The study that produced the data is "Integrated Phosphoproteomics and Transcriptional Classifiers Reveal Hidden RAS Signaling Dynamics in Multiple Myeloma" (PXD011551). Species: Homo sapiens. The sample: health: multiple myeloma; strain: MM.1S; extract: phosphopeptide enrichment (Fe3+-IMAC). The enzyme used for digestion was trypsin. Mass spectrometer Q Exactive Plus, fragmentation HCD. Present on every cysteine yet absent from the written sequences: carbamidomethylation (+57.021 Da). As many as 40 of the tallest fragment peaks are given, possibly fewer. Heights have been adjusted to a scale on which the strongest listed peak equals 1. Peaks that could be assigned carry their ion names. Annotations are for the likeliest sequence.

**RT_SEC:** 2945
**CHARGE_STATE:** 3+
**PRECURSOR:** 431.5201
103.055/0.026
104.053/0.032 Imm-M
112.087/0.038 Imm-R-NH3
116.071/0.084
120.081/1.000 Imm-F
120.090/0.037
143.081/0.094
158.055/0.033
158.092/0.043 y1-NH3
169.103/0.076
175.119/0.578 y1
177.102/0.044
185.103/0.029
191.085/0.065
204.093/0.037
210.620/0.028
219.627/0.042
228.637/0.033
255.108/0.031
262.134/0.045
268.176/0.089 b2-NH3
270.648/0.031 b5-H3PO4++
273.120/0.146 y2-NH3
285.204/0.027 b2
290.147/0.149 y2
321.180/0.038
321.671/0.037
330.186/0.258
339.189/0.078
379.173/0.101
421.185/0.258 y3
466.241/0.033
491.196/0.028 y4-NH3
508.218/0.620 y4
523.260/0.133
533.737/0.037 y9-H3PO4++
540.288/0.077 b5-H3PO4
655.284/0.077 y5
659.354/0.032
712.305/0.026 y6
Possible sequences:
#1 KRS(ph)EGFSMDR [confident]
Calculated mass: 1291.5380 Da | Error: +0.3 ppm | Intensity explained: 70% | Cleavages seen: 7 of 9 | Protein's organism: Homo sapiens | Precursor neutral mass: 1291.538 Da | Residues whose order the peaks leave open: K1-R2, S3-E4